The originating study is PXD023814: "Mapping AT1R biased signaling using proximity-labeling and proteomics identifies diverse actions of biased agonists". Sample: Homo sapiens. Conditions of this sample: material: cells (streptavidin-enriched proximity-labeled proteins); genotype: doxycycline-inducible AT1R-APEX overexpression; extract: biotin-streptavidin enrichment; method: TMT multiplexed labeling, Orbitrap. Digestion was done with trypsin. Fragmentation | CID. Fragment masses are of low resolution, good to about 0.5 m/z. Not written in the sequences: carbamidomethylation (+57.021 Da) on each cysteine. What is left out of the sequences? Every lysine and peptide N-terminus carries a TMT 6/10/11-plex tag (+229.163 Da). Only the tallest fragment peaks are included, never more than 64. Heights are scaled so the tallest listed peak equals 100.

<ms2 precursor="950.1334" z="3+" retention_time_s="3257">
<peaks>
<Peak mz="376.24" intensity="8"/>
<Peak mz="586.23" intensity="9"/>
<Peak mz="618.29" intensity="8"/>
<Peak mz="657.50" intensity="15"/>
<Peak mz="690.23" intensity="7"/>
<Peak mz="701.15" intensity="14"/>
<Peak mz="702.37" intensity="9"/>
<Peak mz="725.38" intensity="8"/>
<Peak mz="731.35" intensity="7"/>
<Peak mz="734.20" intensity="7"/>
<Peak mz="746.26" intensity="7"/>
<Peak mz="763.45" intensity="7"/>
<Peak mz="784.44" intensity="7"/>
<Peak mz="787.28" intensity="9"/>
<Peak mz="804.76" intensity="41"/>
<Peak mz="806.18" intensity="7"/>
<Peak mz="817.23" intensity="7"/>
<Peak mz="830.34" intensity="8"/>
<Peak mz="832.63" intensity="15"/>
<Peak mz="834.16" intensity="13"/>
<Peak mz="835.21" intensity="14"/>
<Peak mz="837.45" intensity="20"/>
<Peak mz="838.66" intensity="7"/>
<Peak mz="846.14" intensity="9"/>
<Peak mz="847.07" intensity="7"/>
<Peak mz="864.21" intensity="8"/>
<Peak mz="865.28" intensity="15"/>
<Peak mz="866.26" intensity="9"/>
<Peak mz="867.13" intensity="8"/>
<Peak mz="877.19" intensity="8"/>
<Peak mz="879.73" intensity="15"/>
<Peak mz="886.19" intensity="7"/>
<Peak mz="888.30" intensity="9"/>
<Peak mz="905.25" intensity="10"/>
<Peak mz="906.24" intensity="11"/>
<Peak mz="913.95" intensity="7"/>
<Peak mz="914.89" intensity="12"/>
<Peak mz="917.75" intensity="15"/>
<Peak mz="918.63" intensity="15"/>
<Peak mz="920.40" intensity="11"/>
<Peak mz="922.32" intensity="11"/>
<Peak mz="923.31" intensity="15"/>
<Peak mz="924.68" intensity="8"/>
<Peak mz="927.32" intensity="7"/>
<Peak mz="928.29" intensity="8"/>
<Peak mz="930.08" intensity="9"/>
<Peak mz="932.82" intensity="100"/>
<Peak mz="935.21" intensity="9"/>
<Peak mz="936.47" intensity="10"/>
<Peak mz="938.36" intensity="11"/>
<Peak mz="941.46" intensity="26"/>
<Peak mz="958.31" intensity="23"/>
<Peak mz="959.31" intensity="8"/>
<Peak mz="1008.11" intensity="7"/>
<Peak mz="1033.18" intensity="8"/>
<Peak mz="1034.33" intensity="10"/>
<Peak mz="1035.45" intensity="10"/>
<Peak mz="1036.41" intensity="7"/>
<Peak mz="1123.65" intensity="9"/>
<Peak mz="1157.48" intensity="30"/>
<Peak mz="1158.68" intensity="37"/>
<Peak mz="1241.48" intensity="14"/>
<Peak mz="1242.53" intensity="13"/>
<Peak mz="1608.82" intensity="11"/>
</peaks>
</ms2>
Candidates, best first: {"DQIDEQPWPESHPIIWQSEER": "90%"}
Modified residues: only the fixed ones
Calculated mass: 2847.3667 Da
Bond coverage: 8 of 20
Source protein: Leucine-rich repeat and calponin homology domain-containing protein 2 (LRCH2, Q5VUJ6)
Species: Homo sapiens
Measured neutral mass: 2847.378 Da
Peak labels: 586.23 -> b3, 701.15 -> b4, 725.38 -> b10-H2O^2+, 734.20 -> b10^2+, 804.76 -> y13^2+, 817.23 -> y6-NH3, 830.34 -> b5, 834.16 -> y6, 837.45 -> b12-H2O^2+, 846.14 -> b12^2+, 888.30 -> y14-H2O^2+, 958.31 -> b6, 959.31 -> b6 isotope, 1008.11 -> b15^2+, 1157.48 -> y9, 1241.48 -> b8, 1242.53 -> b8 isotope